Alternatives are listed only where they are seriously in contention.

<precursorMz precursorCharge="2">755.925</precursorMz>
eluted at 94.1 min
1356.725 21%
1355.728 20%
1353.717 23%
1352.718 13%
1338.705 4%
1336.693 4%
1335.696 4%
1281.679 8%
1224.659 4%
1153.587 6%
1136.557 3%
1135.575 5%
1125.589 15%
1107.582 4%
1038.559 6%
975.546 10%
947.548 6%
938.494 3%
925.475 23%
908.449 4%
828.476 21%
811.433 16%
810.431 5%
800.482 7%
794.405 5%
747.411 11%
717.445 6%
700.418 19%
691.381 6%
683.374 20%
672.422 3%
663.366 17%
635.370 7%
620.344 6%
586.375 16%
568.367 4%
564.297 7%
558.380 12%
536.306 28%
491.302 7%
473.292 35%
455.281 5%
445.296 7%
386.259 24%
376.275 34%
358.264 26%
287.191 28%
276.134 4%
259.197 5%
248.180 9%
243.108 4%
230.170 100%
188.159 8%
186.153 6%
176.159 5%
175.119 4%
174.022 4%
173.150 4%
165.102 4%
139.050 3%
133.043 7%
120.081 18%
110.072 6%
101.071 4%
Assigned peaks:
* 376.275 = y1
* 536.306 = y2
* 683.374 = y3
* 811.433 = y4
* 925.475 = y5
* 1038.559 = y6
* 1125.589 = y7
* 1224.659 = y8
* 287.191 = b1
* 386.259 = b2
* 473.292 = b3
* 586.375 = b4
* 700.418 = b5
* 828.476 = b6
* 975.546 = b7
* 1135.575 = b8
* 794.405 = y4-17
* 908.449 = y5-17
* 1107.582 = y7-18
* 455.281 = b3-18
* 568.367 = b4-18
* 259.197 = a1
* 358.264 = a2
* 445.296 = a3
* 558.380 = a4
* 672.422 = a5
* 800.482 = a6
* 947.548 = a7
* 747.411 = prec-17(2+)
* 243.108 = internal NQ
* 276.134 = internal QF
* 101.071 = immonium Q
* 120.081 = immonium F
* 133.043 = immonium C(cam)
* 230.170 = cleaved tag
Putative peptide: (tmt)-GVSINQFC(cam)K(tmt) (prob. 0.99)
PTMs: a TMT 6/10/11-plex tag on the N-terminus, carbamidomethylation on C8 and a TMT 6/10/11-plex tag on K9; Explained intensity: 71%; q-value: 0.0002; Organism: Mus musculus; Observed mass: 1509.835 Da; Residues the ladder does not order: none

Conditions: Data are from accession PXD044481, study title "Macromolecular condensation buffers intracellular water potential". Derived from Mus musculus. Lysis in urea, Lys-C/trypsin digestion, TMT10plex labelling, pooled, basic pH reverse-phase fractionation into 18 fractions, nanoLC-MS/MS on Q Exactive Plus, data-dependent acquisition. The proteins were cleaved with trypsin. Fragmentation by HCD.